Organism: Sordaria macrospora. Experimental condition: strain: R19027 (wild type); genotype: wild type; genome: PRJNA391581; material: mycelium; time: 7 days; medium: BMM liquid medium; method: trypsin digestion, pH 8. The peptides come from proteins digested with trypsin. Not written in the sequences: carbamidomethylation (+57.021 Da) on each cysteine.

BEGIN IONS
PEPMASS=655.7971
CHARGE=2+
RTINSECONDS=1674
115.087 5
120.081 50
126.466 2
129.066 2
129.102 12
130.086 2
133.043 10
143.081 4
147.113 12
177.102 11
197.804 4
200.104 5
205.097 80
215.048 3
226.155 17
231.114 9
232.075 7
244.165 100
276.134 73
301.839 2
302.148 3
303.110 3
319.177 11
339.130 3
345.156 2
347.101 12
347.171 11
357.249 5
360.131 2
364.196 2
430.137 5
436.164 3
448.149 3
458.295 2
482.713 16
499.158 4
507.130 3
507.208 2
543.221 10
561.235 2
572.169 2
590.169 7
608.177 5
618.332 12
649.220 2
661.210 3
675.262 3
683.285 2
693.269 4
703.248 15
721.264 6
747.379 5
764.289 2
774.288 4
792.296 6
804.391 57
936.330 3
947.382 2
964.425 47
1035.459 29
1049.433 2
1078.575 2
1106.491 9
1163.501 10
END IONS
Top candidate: FGAADETSEEVR (prob. 0.90)
PTMs: none
Molecular formula: C54H83N15O23
Theoretical neutral mass: 1309.5786 Da
Precursor mass error: +0.8 ppm
Share of listed intensity explained: 48%
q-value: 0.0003
From protein: Arrestin-like N-terminal domain-containing protein (SMACR_06954, A0A8S8ZDL0)
Precursor neutral mass: 1309.580 Da
Identified fragments: 964.425 y8; 482.713 y8++; 1035.459 y9; 1106.491 y10; 1163.501 y11; 205.097 b2; 276.134 b3; 347.171 b4; 947.382 y8-NH3; 177.102 a2; 319.177 a4; 115.087 int. AA-CO; 129.066 int. GA; 143.081 int. AA; 200.104 int. GAA; 120.081 immonium F